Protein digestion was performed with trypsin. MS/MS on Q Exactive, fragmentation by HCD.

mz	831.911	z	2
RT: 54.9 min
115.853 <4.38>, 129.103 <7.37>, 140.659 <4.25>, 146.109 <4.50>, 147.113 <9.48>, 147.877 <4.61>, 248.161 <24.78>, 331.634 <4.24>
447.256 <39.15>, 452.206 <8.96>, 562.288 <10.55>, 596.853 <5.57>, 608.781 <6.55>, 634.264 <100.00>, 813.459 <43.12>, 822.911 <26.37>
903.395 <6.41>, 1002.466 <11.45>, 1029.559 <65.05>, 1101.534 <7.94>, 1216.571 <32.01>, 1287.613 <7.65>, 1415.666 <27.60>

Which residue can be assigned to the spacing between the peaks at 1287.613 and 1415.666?
Observed difference: 128.053. Matching residue: glutamine (Q). Residue mass: 128.059.

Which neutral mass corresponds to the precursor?
The calculation (m/z − 1.00728) × 2 returns 1661.807 Da.

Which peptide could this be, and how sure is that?
MGRSSDPTAVVDAQTK [firm]

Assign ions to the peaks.
147.113  y1
248.161  y2
447.256  y4
562.288  y5
1029.559  y10
634.264  b6
903.395  b9
452.206  b9++
1002.466  b10
1101.534  b11
1216.571  b12
608.781  b12++
1287.613  b13
1415.666  b14
129.103  y1-H2O
813.459  y8-H2O
822.911  precursor-H2O++

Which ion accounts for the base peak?
m/z 634.264 is b6: the first 6 residues (MGRSSD), charge 1+.

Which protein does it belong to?
Choline dehydrogenase, mitochondrial (Chdh, Q8BJ64), residues 520 to 535.

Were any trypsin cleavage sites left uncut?
It contains 1, located after R3.